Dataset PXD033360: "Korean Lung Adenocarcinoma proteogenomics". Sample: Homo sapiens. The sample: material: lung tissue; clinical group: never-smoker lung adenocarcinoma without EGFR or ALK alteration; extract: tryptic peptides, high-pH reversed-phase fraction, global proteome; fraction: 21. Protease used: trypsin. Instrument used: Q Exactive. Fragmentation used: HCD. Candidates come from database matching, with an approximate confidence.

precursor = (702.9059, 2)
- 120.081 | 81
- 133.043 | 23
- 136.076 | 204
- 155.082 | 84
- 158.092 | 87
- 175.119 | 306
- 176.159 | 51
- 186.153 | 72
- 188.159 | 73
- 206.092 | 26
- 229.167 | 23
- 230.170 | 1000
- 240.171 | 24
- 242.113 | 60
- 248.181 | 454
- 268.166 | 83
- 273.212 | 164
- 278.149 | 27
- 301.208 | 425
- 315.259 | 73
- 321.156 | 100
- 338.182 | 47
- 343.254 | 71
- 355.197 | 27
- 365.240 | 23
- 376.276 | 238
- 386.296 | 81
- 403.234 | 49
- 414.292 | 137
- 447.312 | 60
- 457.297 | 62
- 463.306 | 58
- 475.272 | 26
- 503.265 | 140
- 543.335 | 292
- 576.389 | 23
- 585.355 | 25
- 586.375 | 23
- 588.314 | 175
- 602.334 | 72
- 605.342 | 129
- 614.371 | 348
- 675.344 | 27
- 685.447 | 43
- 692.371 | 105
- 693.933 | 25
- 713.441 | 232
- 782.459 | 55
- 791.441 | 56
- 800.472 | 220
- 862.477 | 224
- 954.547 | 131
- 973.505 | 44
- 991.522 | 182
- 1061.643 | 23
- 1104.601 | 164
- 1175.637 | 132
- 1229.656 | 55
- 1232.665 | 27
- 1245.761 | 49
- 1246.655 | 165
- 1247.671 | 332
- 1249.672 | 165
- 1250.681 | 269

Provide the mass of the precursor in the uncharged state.
1403.797 Da, where the mass equals 2 times (m/z − 1.00728).

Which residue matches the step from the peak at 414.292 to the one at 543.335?
The residue matching the gap of 129.043 is glutamate (E), residue mass 129.043.

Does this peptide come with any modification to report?
Yes, this peptide has a TMT 6/10/11-plex tag on the N-terminus.

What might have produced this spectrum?
(+229.16)-AIEAVSPGLYR
Probability: 99%

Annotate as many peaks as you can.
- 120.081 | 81 unassigned
- 133.043 | 23 unassigned
- 136.076 | 204 imm. Y
- 155.082 | 84 internal PG
- 158.092 | 87 y(1)-NH3
- 175.119 | 306 y(1)
- 176.159 | 51 unassigned
- 186.153 | 72 unassigned
- 188.159 | 73 unassigned
- 206.092 | 26 unassigned
- 229.167 | 23 unassigned
- 230.170 | 1000 whole tag
- 240.171 | 24 unassigned
- 242.113 | 60 internal SPG
- 248.181 | 454 unassigned
- 268.166 | 83 internal PGL
- 273.212 | 164 a(1)
- 278.149 | 27 unassigned
- 301.208 | 425 b(1)
- 315.259 | 73 unassigned
- 321.156 | 100 y(2)-NH3
- 338.182 | 47 y(2)
- 343.254 | 71 unassigned
- 355.197 | 27 internal AVSP
- 365.240 | 23 unassigned
- 376.276 | 238 unassigned
- 386.296 | 81 a(2)
- 403.234 | 49 unassigned
- 414.292 | 137 b(2)
- 447.312 | 60 unassigned
- 457.297 | 62 unassigned
- 463.306 | 58 unassigned
- 475.272 | 26 unassigned
- 503.265 | 140 unassigned
- 543.335 | 292 b(3)
- 576.389 | 23 unassigned
- 585.355 | 25 unassigned
- 586.375 | 23 a(4)
- 588.314 | 175 y(5)-NH3
- 602.334 | 72 unassigned
- 605.342 | 129 y(5)
- 614.371 | 348 b(4)
- 675.344 | 27 y(6)-NH3
- 685.447 | 43 a(5)
- 692.371 | 105 y(6)
- 693.933 | 25 unassigned
- 713.441 | 232 b(5)
- 782.459 | 55 b(6)-H2O
- 791.441 | 56 y(7)
- 800.472 | 220 b(6)
- 862.477 | 224 y(8)
- 954.547 | 131 b(8)
- 973.505 | 44 y(9)-H2O
- 991.522 | 182 y(9)
- 1061.643 | 23 unassigned
- 1104.601 | 164 y(10)
- 1175.637 | 132 unassigned
- 1229.656 | 55 unassigned
- 1232.665 | 27 unassigned
- 1245.761 | 49 unassigned
- 1246.655 | 165 unassigned
- 1247.671 | 332 unassigned
- 1249.672 | 165 unassigned
- 1250.681 | 269 unassigned

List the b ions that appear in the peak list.
b1, b2, b3, b4, b5, b6 and b8.